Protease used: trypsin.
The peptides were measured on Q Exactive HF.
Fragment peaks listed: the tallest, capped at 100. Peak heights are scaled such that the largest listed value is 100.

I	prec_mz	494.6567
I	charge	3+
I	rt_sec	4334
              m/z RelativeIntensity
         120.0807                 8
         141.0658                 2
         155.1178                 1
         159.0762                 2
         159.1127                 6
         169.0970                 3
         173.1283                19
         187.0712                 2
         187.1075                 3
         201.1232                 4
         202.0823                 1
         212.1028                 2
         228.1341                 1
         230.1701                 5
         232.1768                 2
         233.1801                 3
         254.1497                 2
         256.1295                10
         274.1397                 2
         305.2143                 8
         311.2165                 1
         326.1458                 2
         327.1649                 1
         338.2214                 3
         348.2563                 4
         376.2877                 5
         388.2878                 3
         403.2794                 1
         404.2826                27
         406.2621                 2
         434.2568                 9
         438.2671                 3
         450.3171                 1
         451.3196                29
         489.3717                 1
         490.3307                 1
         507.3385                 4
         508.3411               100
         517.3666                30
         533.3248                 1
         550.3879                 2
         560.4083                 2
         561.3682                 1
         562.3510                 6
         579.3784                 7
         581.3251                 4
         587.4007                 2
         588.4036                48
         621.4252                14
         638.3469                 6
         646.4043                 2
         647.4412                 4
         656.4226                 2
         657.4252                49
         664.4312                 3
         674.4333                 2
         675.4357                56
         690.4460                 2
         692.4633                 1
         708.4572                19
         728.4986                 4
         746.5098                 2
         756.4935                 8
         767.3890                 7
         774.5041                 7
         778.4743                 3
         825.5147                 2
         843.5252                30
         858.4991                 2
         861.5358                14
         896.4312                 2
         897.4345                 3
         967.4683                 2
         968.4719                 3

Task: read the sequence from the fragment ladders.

Precursor m/z 494.6567 at 3+ works out to 1480.948 Da neutral mass.

With water plus a proton (19.018) as the starting point, the y ladder from the C-terminus reads:
y1 451.3196: +432.3018 = K(+304.21)
y2 508.3411: +57.0215 = G
y3 621.4252: +113.0841 = L/I
y4 708.4572: +87.0320 = S
From: last y ion; to: whole peptide (MH+); difference: 773.50 = an unread stretch

The b ions, taken from the N-terminus, build up from a proton (1.007):
b1 404.2826: +403.2753 = V with the terminal +304.21
b2 517.3666: +113.0840 = L/I
b3 588.4036: +71.0370 = A
b4 675.4357: +87.0321 = S
b5 774.5041: +99.0684 = V
b6 861.5358: +87.0317 = S
From the final b ion to the full peptide (MH+, water subtracted): 602.41 = an unread stretch

The assignment is (+304.21)-VLASVSLGK(+304.21), and calculation gives its mass as 1480.947 Da. The mass differences alone cannot distinguish L from I.

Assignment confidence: very strong
Ion assignments:
y(1) +K(+304.21): 451.3196
y(2) +G: 508.3411
y(3) +L: 621.4252
y(3)(2+): 311.2165
y(4) +S: 708.4572
b(1) +(+304.21)-V: 404.2826
b(2) +L: 517.3666
b(3) +A: 588.4036
b(4) +S: 675.4357
b(5) +V: 774.5041
b(6) +S: 861.5358
y(2)-H2O: 490.3307
y(4)-H2O: 690.4460
b(4)-H2O: 657.4252
b(5)-H2O: 756.4935
b(6)-H2O: 843.5252
a(1): 376.2877
a(2): 489.3717
a(3): 560.4083
a(4): 647.4412
a(5): 746.5098
internal AS-H2O: 141.0658
internal AS: 159.0762
internal SV-CO: 159.1127
internal SV-H2O: 169.0970
internal SL-CO: 173.1283
internal SV: 187.1075
internal SL: 201.1232
internal SVS-H2O: 256.1295
internal SVS: 274.1397
whole tag: 305.2143